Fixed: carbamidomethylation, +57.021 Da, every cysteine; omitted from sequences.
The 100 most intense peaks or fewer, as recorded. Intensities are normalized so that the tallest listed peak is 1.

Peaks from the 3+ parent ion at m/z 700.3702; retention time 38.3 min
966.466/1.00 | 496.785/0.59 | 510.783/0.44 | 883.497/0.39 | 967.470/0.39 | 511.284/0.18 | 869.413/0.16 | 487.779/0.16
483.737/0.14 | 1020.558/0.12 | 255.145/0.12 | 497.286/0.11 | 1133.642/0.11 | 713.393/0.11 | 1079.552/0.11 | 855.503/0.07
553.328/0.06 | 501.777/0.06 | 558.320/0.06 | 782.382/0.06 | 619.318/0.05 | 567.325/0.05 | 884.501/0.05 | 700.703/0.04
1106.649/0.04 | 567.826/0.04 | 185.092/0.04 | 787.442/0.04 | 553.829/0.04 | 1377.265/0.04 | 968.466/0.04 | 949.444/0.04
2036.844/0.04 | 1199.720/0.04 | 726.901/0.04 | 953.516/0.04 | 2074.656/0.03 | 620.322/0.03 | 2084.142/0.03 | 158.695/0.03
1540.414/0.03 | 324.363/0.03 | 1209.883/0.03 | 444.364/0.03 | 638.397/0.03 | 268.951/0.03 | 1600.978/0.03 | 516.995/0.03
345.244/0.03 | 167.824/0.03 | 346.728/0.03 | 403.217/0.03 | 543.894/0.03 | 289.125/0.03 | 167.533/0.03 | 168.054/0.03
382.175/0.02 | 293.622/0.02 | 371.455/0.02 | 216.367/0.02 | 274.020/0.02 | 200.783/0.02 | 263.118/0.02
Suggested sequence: LTLNRN[Deamidated]GLHLPSYSPYPR
Probability correct: 0.85
Not ruled out: LTLN[Deamidated]RNGLHLPSYSPYPR [0.05]
Explained intensity: 66%
Cleavages seen: 7 of 17
From protein: Glycinin G4 (GY4, P02858)
Protein positions: 73-90
Fragment annotation (top candidate): internal-PS = 185.092, y2-NH3 = 255.145, y8++ = 483.737, b9-H2O++ = 501.777, b9++ = 510.783, b9++ iso1 = 511.284, b10-H2O++ = 558.320, b10++ = 567.325, b10++ iso1 = 567.826, y5 = 619.318, y5 iso1 = 620.322, b6 = 713.393, y6 = 782.382, a8 = 855.503, y7 = 869.413, b8 = 883.497, b8 iso1 = 884.501, y8-NH3 = 949.444, y8 = 966.466, y8 iso1 = 967.470, y8 iso2 = 968.466, b9 = 1020.558, y9 = 1079.552, b10 = 1133.642

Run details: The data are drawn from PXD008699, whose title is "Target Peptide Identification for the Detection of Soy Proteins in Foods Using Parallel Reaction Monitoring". The sample derives from Glycine max. Conditions of this sample: material: seed (soy ingredient); extract: Tris-HCl urea DTT PVPP buffer, tryptic digest. Enzymatic digestion was performed using trypsin. Instrument used: Q Exactive. Fragmentation used: HCD.